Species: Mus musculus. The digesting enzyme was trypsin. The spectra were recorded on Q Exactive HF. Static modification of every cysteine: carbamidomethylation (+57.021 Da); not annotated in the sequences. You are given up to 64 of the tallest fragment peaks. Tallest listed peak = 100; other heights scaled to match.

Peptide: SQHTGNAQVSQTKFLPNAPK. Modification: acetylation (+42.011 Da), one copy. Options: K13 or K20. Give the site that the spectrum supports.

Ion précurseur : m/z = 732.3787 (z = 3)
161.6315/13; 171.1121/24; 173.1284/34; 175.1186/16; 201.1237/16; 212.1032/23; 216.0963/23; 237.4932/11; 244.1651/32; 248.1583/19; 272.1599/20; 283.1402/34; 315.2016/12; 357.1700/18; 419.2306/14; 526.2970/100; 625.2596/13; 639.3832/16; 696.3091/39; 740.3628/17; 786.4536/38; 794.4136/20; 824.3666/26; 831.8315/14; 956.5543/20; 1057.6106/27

Looking at y2 at 244.1651, y5 at 526.2970 and y7 at 786.4536, the match is with K13, not with K20. Site = K13; peptide = SQHTGNAQVSQTK[+42.0106]FLPNAPK.

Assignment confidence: secure, 99%
Interpreted peaks: 212.10 internal PN, 216.10 b2, 244.17 y2, 272.16 internal TK[+42.0106], 283.14 internal PNA, 315.20 y3, 419.23 internal TK[+42.0106]F, 526.30 y5, 625.26 b6, 639.38 y6, 696.31 b7, 786.45 y7, 824.37 b8, 956.55 y8, 1057.61 y9